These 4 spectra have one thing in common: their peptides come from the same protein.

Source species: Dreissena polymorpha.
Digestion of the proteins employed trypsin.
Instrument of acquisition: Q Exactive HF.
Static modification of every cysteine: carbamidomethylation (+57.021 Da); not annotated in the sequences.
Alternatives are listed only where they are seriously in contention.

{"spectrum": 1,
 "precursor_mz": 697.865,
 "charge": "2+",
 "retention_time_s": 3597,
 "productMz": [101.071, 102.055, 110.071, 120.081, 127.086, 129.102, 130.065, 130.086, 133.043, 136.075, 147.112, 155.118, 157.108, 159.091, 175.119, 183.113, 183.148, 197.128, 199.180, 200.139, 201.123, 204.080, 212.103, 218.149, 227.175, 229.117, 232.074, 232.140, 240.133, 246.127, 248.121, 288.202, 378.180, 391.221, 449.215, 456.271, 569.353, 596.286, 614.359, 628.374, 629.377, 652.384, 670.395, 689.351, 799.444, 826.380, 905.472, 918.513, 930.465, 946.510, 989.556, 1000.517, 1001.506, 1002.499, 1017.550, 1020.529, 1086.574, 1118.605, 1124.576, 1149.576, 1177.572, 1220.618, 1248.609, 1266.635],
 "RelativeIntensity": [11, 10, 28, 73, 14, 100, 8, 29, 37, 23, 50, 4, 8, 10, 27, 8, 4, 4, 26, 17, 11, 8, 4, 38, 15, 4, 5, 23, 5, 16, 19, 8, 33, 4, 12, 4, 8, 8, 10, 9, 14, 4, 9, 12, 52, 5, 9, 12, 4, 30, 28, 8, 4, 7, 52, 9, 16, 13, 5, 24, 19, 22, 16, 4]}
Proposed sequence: RIWLTEFACAK, near certain, 99%
Interpreted peaks: E immonium 102.055; F immonium 120.081; y1-H2O 129.102; y1-NH3 130.086; C(cam) immonium 133.043; y1 147.112; W immonium 159.091; y2-H2O 200.139; y2-NH3 201.123; internal AC-CO 204.080; y2 218.149; internal AC 232.074; y3 378.180; b6-H2O(2+) 391.221; y4 449.215; b3 456.271; b4 569.353; y5 596.286; b5-H2O 652.384; b5 670.395; parent-NH3(2+) 689.351; b6 799.444; y7 826.380; a7 918.513; b7 946.510; a8 989.556; b8-NH3 1000.517; b8 1017.550; a9 1149.576; b9 1177.572; y10-H2O 1220.618; b10 1248.609

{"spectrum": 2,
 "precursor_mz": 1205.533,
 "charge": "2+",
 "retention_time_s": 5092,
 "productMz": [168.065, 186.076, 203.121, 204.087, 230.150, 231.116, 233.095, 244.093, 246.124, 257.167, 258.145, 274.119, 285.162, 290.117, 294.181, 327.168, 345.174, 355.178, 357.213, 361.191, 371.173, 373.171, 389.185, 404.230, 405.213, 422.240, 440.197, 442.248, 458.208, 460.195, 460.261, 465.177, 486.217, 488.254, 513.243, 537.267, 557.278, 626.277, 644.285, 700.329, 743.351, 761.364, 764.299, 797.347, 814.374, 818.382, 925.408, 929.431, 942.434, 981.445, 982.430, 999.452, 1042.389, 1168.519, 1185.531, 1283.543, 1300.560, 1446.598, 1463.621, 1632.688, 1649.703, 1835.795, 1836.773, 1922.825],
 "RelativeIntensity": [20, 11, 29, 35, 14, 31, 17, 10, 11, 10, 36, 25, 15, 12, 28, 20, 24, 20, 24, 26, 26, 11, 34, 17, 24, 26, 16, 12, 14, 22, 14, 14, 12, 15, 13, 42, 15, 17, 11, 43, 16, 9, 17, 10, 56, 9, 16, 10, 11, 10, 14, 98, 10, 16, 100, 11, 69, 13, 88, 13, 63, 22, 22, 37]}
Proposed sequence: VMTGVSWWYDWGQNYDQFK, near certain, 99%
Interpreted peaks: a2 203.121; b2 231.116; internal MT 233.095; internal DQ 244.093; internal SW-CO 246.124; internal TGV 258.145; internal SW 274.119; internal MTG 290.117; y2 294.181; a4 361.191; b4-H2O 371.173; b4 389.185; y3-H2O 404.230; y3-NH3 405.213; y3 422.240; internal SWW 460.195; a5 460.261; internal WYD 465.177; b5 488.254; y4 537.267; b6-H2O 557.278; y5 700.329; b7-H2O 743.351; b7 761.364; y6-NH3 797.347; y6 814.374; y7-NH3 925.408; b8-H2O 929.431; y7 942.434; y8-H2O 981.445; y8-NH3 982.430; y8 999.452; y9 1185.531; y10-NH3 1283.543; y10 1300.560; y11-NH3 1446.598; y11 1463.621; y12-NH3 1632.688; y12 1649.703; y13 1835.795; y14 1922.825

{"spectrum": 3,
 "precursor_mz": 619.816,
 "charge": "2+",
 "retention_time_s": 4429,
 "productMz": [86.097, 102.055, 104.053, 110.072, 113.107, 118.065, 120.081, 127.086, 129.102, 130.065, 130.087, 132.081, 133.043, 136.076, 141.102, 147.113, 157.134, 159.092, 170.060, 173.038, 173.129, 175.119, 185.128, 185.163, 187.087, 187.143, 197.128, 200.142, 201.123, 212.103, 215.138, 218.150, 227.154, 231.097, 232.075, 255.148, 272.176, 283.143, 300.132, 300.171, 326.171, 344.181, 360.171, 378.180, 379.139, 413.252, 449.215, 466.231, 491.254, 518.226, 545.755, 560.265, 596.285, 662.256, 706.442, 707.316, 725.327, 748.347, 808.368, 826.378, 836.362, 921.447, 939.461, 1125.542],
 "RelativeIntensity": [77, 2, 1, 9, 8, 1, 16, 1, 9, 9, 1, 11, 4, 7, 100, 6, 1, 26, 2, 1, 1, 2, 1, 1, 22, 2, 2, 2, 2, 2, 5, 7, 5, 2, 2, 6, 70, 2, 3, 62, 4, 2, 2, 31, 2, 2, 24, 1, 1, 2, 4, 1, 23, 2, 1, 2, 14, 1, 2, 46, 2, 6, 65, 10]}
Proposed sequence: IWLTEFACAK, near certain, 99%
Interpreted peaks: L/I immonium 86.097; E immonium 102.055; F immonium 120.081; y1-H2O 129.102; y1-NH3 130.087; C(cam) immonium 133.043; y1 147.113; W immonium 159.092; internal LT-CO 187.143; internal LT-H2O 197.128; y2-NH3 201.123; internal LT 215.138; y2 218.150; internal TE 231.097; internal AC 232.075; a2 272.176; b2 300.171; internal LTE-H2O 326.171; internal LTE 344.181; y3-H2O 360.171; y3 378.180; b3 413.252; y4 449.215; y5 596.285; y6-H2O 707.316; y6 725.327; y7-H2O 808.368; y7 826.378; y8-H2O 921.447; y8 939.461; y9 1125.542

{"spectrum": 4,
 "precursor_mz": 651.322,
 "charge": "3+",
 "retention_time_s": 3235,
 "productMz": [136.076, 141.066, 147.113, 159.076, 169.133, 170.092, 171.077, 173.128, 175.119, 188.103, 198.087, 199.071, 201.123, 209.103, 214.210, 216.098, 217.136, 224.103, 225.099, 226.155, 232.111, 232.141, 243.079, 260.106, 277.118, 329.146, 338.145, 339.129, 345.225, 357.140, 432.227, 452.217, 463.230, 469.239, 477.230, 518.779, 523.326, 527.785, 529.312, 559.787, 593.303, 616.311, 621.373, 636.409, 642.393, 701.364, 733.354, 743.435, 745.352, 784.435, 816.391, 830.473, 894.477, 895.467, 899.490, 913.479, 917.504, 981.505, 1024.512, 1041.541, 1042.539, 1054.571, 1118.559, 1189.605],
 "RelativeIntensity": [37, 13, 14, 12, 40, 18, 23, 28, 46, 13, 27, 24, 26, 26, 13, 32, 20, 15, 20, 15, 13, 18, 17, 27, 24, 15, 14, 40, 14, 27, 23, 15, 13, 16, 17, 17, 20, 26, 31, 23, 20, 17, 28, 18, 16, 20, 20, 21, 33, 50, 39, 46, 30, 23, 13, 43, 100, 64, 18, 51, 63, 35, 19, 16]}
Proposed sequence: QSASLFEAHSSTLTM[Oxidation]IGR, near certain, 99%
Interpreted peaks: y1 175.119; a2 188.103; b2-H2O 198.087; b2-NH3 199.071; b2 216.098; y2 232.141; internal EAH 338.145; y3 345.225; b4-NH3 357.140; b5-H2O 469.239; b9-H2O(2+) 477.230; y10-CH4SO(2+) 527.785; y5-CH4SO 529.312; y10(2+) 559.787; y5 593.303; b6-H2O 616.311; y6-CH4SO 642.393; y13-CH4SO(2+) 701.364; y13(2+) 733.354; b7-H2O 745.352; b8-H2O 816.391; y8-CH4SO 830.473; y8 894.477; y9-CH4SO 917.504; y9 981.505; y10-CH4SO 1054.571; y10 1118.559; y11 1189.605
Likely interfering peptide: VCQEYGLLYR/2 at m/z 650.82, with b2 260.106; y5 621.373; y6 784.435; y7 913.479; y8 1041.541

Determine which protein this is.
Asl1-like glycosyl hydrolase catalytic domain-containing protein (DPMN_048443, A0A9D4DA12).

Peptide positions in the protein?
VMTGVSWWYDWGQNYDQFK (38-56), RIWLTEFACAK (180-190), IWLTEFACAK (181-190), QSASLFEAHSSTLTMIGR (235-252).

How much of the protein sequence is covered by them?
Covered residues: 48/257 (19%).